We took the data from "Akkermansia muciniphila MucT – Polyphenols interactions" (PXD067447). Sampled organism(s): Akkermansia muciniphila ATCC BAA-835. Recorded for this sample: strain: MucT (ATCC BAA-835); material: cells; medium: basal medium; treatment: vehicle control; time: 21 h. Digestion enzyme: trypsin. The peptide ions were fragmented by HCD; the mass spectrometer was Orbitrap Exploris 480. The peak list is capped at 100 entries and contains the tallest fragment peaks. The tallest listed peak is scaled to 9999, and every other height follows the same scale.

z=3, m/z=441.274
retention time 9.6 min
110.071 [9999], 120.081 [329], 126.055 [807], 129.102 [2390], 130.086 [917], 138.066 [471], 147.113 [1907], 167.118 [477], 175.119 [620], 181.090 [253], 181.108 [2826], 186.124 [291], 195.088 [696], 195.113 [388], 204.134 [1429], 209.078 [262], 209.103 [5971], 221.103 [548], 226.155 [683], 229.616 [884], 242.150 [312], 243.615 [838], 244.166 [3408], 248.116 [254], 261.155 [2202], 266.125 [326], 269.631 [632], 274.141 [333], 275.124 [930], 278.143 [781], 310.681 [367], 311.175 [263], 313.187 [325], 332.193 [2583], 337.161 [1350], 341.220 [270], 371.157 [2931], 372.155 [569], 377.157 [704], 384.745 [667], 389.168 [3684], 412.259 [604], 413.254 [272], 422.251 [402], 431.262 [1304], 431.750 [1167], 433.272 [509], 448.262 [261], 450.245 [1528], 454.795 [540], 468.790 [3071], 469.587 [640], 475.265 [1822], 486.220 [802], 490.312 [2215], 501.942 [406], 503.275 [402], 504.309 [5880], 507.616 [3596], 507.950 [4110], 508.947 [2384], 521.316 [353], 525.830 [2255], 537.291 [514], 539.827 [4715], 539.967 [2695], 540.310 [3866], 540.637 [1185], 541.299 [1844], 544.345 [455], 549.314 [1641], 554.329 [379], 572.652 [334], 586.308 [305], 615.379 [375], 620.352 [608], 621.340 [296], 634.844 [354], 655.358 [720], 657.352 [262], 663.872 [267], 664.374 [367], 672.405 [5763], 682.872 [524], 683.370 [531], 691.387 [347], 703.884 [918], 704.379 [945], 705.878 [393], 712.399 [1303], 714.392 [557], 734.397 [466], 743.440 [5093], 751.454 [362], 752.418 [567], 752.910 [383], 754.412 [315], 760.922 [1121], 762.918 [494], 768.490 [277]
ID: RRLVTAAPAAAPK (99%)
Calculated mass: 1320.7990 Da; Matched intensity: 19%; Cleavages seen: 7 of 12; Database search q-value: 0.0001; Protein's organism: Akkermansia muciniphila; Order not fixed by the main ion series: R1-A6
Matched peaks: 129.10 (y1-H2O+) | 130.09 (y1-NH3+) | 147.11 (y1+) | 226.16 (y2-H2O+) | 244.17 (y2+) | 313.19 (y7++) | 384.75 (b7++) | 433.27 (b8++) | 468.79 (b9++) | 504.31 (b10++) | 539.83 (b11++) | 554.33 (y6+) | 751.45 (b7-NH3+) | 768.49 (b7+)